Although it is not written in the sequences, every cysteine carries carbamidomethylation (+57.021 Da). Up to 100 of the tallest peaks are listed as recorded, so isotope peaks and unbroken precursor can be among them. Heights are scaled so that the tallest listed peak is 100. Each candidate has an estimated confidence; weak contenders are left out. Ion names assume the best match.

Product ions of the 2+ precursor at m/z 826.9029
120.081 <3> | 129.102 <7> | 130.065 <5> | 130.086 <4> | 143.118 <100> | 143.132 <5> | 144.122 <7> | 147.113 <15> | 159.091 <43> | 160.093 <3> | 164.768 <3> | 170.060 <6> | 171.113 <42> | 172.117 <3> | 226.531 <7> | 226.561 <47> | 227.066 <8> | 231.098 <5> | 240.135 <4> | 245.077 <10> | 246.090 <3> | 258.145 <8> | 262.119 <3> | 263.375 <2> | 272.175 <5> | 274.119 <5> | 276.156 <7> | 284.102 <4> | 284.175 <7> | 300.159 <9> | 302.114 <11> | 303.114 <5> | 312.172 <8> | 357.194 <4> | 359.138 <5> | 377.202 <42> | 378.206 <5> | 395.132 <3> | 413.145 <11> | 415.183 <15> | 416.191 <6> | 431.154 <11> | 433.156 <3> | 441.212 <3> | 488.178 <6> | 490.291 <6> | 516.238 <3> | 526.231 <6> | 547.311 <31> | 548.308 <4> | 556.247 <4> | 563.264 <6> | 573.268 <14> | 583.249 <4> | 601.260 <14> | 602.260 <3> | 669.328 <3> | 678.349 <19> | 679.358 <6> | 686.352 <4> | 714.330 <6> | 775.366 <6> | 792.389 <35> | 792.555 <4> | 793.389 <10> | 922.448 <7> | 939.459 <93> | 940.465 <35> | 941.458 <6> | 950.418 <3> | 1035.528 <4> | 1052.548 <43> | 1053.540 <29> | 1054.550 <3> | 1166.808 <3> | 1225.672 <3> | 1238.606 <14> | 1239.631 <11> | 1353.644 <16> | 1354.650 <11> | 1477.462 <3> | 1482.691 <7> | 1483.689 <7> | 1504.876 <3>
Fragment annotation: 147.11 y1 +K, 276.16 y2 +E, 377.20 y3 +T, 490.29 y4 +I, 547.31 y5 +G, 678.35 y6 +M, 792.39 y7 +N, 939.46 y8 +F, 1052.55 y9 +L, 1238.61 y10 +W, 1353.64 y11 +D, 1482.69 y12 +E, 171.11 b2 +GI, 300.16 b3 +E, 415.18 b4 +D, 601.26 b5 +W, 129.10 y1-H2O, 130.09 y1-NH3, 258.15 y2-H2O, 775.37 y7-NH3, 922.45 y8-NH3, 1035.53 y9-NH3, 583.25 b5-H2O, 143.12 a2, 573.27 a5, 227.07 internal ED-H2O, 231.10 internal TE, 245.08 internal ED, 246.09 internal NM, 262.12 internal FN, 274.12 internal DW-CO, 302.11 internal DW, 303.11 internal NMG, 413.15 internal EDW-H2O, 431.15 internal EDW, 120.08 Imm-F, 159.09 Imm-W, 144.12 a2 isotope, 160.09 Imm-W isotope, 172.12 b2 isotope, 378.21 y3 isotope, 602.26 b5 isotope, 679.36 y6 isotope, 793.39 y7 isotope, 940.47 y8 isotope, 1354.65 y11 isotope, 1483.69 y12 isotope
Proposed sequence: GIEDWLFNMGITEK
Match confidence: low, 50%
Alternative assignments: GIEDWLFNMGLTEK (low, 50%)
Leucine and isoleucine cannot be told apart here.

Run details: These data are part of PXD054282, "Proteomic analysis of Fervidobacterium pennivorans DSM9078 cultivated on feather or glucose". Taxon: Fervidobacterium pennivorans DSM 9078. Conditions of this sample: strain: DSM 9078; genome: CP003260. Protein digestion was performed with trypsin. Instrument for these spectra: Orbitrap Exploris 480.